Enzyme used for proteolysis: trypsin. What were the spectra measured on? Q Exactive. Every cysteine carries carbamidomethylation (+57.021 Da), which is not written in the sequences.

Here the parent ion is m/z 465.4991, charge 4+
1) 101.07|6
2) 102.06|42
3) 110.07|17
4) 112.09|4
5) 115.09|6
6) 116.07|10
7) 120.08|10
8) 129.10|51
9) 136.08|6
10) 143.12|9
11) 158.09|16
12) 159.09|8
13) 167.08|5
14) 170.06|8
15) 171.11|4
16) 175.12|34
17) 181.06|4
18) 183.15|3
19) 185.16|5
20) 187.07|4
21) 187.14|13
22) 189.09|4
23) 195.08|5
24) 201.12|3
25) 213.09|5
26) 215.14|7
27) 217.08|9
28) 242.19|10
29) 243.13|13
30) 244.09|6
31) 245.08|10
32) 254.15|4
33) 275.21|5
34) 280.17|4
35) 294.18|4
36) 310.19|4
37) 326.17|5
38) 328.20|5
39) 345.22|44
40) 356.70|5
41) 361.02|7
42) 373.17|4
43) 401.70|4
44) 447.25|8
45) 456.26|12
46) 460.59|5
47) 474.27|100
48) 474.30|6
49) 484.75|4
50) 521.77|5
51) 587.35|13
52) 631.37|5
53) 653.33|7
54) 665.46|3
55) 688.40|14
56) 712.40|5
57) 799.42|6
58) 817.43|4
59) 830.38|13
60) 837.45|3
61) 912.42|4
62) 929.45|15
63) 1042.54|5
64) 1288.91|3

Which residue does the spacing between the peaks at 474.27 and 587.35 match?
The distance between the peaks is 113.08, which fits the residue mass of leucine or isoleucine (L/I), 113.08.

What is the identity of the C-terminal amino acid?
Arginine, written R.

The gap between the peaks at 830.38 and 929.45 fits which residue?
Spacing 99.07 -> valine (V), residue mass 99.07.

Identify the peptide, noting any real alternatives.
1. LKSEQDEVLETIEGLR: very high

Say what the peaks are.
* 175.12 = y1
* 345.22 = y3
* 474.27 = y4
* 587.35 = y5
* 294.18 = y5^2
* 688.40 = y6
* 817.43 = y7
* 242.19 = b2
* 830.38 = b7
* 929.45 = b8
* 1042.54 = b9
* 521.77 = b9^2
* 158.09 = y1-17
* 328.20 = y3-17
* 456.26 = y4-18
* 799.42 = y7-18
* 912.42 = b8-17
* 143.12 = internal GL-28
* 171.11 = internal GL
* 187.07 = internal EG
* 187.14 = internal TI-28
* 189.09 = internal SE-28
* 215.14 = internal TI
* 217.08 = internal SE
* 243.13 = internal LE
* 244.09 = internal QD
* 245.08 = internal DE
* 101.07 = immonium Q
* 102.06 = immonium E
* 112.09 = immonium R-17

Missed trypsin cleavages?
The number of missed sites is 1: after K2.

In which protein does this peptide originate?
Myosin heavy chain (Q04009), residues 1491 to 1506 (other genes whose proteins hold it: 3).